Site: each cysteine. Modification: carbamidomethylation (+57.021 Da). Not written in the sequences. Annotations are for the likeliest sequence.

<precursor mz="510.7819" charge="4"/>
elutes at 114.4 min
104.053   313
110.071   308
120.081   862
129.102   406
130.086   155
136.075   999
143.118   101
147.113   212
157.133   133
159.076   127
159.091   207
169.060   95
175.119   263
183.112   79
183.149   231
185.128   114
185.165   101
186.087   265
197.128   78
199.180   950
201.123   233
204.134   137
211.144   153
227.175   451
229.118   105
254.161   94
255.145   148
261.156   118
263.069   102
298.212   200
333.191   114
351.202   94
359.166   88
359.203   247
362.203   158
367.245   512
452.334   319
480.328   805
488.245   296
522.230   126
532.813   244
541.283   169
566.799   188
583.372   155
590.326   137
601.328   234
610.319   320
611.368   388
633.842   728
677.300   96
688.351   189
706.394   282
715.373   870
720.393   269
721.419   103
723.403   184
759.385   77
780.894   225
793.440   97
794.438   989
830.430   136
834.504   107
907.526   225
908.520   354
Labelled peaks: 175.119: y1 +R, 359.203: y3 +SP, 488.245: y4 +E, 601.328: y5 +L, 908.520: y8 +PPL, 532.813: y9 2+ +R, 590.326: y10 2+ +D, 633.842: y11 2+ +S, 715.373: y12 2+ +Y, 780.894: y13 2+ +M, 254.161: b2 +RP, 367.245: b3 +L, 480.328: b4 +I, 611.368: b5 +M, 566.799: b9 2+, 720.393: b12 2+ +PPL, 255.145: y2-NH3, 794.438: y7-NH3, 452.334: a4, 583.372: a5, 183.149: internal PL-CO, 199.180: internal LI-CO, 211.144: internal PL, 227.175: internal LI, 359.166: internal SDR, 522.230: internal YSDR, 104.053: immonium M, 136.075: immonium Y
Interpretation: RPLIMYSDRPPLLESPR [secure]
PTMs: none | Chemical formula: C91H150N26O25S | Precursor error: -0.1 ppm | Matched intensity: 62% | Precursor neutral mass: 2039.098 Da

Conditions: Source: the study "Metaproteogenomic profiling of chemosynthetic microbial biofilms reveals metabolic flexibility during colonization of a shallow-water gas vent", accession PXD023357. Proteins extracted in Laemmli buffer with DTT, sonication, 95 °C, then urea; SDS-PAGE in-gel tryptic digest; label-free nanoLC-MS/MS on C18 with Q Exactive HF, data-dependent top-20 HCD; X!Tandem search against metagenomes. The sample: organism: microbial mat metagenome (Epsilon- and Gammaproteobacteria); material: filamentous microbial biofilm; setting: shallow-water marine gas vent, about 3 m depth; extract: total protein, Laemmli buffer and urea, in-gel trypsin digest; method: label-free nanoLC-MS/MS, C18, Q Exactive HF, data-dependent acquisition. Proteins were digested with trypsin.